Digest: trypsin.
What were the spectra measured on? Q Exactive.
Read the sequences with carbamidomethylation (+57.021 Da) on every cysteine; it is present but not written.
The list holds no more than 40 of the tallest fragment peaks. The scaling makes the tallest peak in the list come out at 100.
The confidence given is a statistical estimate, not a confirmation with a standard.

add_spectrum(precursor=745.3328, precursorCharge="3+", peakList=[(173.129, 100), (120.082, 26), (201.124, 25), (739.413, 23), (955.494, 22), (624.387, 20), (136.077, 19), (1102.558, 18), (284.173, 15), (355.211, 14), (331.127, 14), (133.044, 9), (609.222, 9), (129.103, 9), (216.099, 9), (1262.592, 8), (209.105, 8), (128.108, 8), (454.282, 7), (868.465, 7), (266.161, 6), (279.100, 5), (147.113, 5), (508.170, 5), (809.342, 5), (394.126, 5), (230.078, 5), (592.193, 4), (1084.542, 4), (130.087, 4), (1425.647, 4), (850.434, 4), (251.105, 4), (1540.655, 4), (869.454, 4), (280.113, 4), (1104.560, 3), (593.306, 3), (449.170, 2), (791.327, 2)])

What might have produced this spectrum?
TVTNDYDYCFSEN(+0.98)GLVAHK
Estimated confidence: 0.99

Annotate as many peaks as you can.
y1: 147.113
y2: 284.173
y3: 355.211
y4: 454.282
y6: 624.387
y7: 739.413
y8: 868.465
y9: 955.494
y10: 1102.558
y11: 1262.592
y12: 1425.647
y13: 1540.655
b2: 201.124
b7: 809.342
y1-H2O: 129.103
y1-NH3: 130.087
y2-H2O: 266.161
y8-H2O: 850.434
y10-H2O: 1084.542
b7-H2O: 791.327
a2: 173.129
int(AH): 209.105
int(TN): 216.099
int(ND): 230.078
int(DY-CO): 251.105
int(DY): 279.100
int(TND): 331.127
int(DYD): 394.126
int(NDYD): 508.170
F immonium: 120.082
C(cam) immonium: 133.044
Y immonium: 136.077